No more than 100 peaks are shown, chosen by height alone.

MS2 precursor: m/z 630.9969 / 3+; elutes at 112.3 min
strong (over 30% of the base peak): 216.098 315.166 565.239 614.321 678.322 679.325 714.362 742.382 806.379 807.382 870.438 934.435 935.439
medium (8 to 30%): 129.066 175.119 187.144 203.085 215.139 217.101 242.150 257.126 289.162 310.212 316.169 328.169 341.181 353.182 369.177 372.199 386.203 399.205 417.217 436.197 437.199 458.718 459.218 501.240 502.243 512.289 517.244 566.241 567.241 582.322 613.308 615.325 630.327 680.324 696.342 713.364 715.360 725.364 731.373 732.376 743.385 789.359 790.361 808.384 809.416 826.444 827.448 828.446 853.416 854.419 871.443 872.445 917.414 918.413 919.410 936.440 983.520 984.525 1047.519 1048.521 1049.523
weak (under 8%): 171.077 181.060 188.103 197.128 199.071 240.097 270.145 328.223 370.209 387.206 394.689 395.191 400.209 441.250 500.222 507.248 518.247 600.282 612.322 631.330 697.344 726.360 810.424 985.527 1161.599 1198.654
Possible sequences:
  TNVAMLTILQQLEM(ox)NR [99%]
Mods: oxidation on M14
Elemental formula: C79H139N23O26S2
Bond coverage: 13 of 15
Neutral mass: 1889.969 Da
Fragment ions: 175.119 is y1+; 289.162 is y2+; 436.197 is y3+; 565.239 is y4+; 678.322 is y5+; 806.379 is y6+; 934.435 is y7+; 1047.519 is y8+; 216.098 is b2+; 315.166 is b3+; 386.203 is b4+; 517.244 is b5+; 731.373 is b7+; 372.199 is y3-CH4SO+; 501.240 is y4-CH4SO+; 614.321 is y5-CH4SO+; 742.382 is y6-CH4SO+; 789.359 is y6-NH3+; 394.689 is y6-H2O++; 870.438 is y7-CH4SO+; 917.414 is y7-NH3+; 458.718 is y7-H2O++; 983.520 is y8-CH4SO+; 199.071 is b2-NH3+; 369.177 is b4-NH3+; 500.222 is b5-NH3+; 612.322 is b6-H2O+; 613.308 is b6-NH3+; 713.364 is b7-H2O+; 826.444 is b8-H2O+; 188.103 is a2+; 187.144 is internal LT-CO; 197.128 is internal LT-H2O; 203.085 is internal AM; 215.139 is internal LT; 242.150 is internal LQ; 257.126 is internal QQ; 310.212 is internal LTI-H2O; 316.169 is internal AML; 328.223 is internal LTI; 370.209 is internal LQQ; 417.217 is internal AMLT; 217.101 is b2+ 13C; 387.206 is b4+ 13C; 395.191 is y6-H2O++ 13C; 437.199 is y3+ 13C; 502.243 is y4-CH4SO+ 13C; 518.247 is b5+ 13C; 566.241 is y4+ 13C; 567.241 is y4+ 13C2; 615.325 is y5-CH4SO+ 13C; 679.325 is y5+ 13C; 680.324 is y5+ 13C2; 732.376 is b7+ 13C; 743.385 is y6-CH4SO+ 13C; 790.361 is y6-NH3+ 13C; 807.382 is y6+ 13C; 808.384 is y6+ 13C2; 871.443 is y7-CH4SO+ 13C; 872.445 is y7-CH4SO+ 13C2; 918.413 is y7-NH3+ 13C; 919.410 is y7-NH3+ 13C2; 935.439 is y7+ 13C; 936.440 is y7+ 13C2; 984.525 is y8-CH4SO+ 13C; 985.527 is y8-CH4SO+ 13C2

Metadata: In terms of species, the sample is from Arabidopsis thaliana. Experimental condition: genotype: DCS3 overexpression (HA tag); treatment: immunoprecipitation bait DCS3 (HA tag). The enzyme used for digestion was trypsin. Recorded with HCD fragmentation (instrument: Orbitrap Fusion).